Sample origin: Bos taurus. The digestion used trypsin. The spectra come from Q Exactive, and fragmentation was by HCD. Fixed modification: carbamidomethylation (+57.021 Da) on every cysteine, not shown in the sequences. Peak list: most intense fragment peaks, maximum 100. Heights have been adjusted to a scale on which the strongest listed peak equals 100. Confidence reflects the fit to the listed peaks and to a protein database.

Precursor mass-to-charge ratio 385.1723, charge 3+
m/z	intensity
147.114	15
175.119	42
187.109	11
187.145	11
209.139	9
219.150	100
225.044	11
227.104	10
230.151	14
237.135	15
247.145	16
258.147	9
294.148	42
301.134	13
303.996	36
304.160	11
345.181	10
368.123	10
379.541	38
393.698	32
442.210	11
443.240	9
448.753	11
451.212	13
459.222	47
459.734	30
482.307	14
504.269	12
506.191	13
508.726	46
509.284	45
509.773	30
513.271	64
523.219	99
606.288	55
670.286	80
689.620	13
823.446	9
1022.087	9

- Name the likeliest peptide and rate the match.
  HDDYYRER [confident, 99%]

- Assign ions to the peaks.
  175.119 is y1+, 304.160 is y2+, 393.698 is y5++, 451.212 is y6++, 508.726 is y7++, 368.123 is b3+, 443.240 is y3-NH3+, 442.210 is y6-H2O++

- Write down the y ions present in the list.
  y1, y2, y5, y6 and y7.